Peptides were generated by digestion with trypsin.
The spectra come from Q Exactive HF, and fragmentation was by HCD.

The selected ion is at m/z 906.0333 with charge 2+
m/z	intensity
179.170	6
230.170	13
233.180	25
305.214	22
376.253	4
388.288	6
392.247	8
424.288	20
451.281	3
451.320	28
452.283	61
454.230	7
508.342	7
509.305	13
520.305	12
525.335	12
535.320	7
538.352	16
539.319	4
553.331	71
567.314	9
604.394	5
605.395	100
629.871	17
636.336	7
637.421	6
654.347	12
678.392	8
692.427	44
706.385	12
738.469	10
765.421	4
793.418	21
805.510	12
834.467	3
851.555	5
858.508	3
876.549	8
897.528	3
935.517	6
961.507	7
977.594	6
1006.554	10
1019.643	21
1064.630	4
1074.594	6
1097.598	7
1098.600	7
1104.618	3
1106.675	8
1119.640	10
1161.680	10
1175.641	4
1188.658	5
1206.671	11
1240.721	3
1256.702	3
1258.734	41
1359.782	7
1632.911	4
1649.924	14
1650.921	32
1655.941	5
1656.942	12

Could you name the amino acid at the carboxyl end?
K = lysine.

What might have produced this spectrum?
(tmtpro)-FTPPSTALSPGK(tmtpro) (99%)

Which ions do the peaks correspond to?
305.214 = tag ion; 424.288 = a1+; 451.320 = y1+; 452.283 = b1+; 454.230 = internal-PPSTA; 508.342 = y2+; 525.335 = a2+; 535.320 = b2-H2O+; 553.331 = b2+; 567.314 = internal-PPSTAL; 605.395 = y3+; 629.871 = y10++; 692.427 = y4+; 805.510 = y5+; 834.467 = b5+; 876.549 = y6+; 935.517 = b6+; 977.594 = y7+; 1006.554 = b7+; 1064.630 = y8+; 1119.640 = b8+; 1161.680 = y9+; 1188.658 = b9-H2O+; 1206.671 = b9+; 1240.721 = y10-H2O+; 1258.734 = y10+; 1359.782 = y11+

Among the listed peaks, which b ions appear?
b1, b2, b5, b6, b7, b8 and b9.

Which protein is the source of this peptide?
Runt-related transcription factor 1 (RUNX1, Q01196), residues 13 to 24.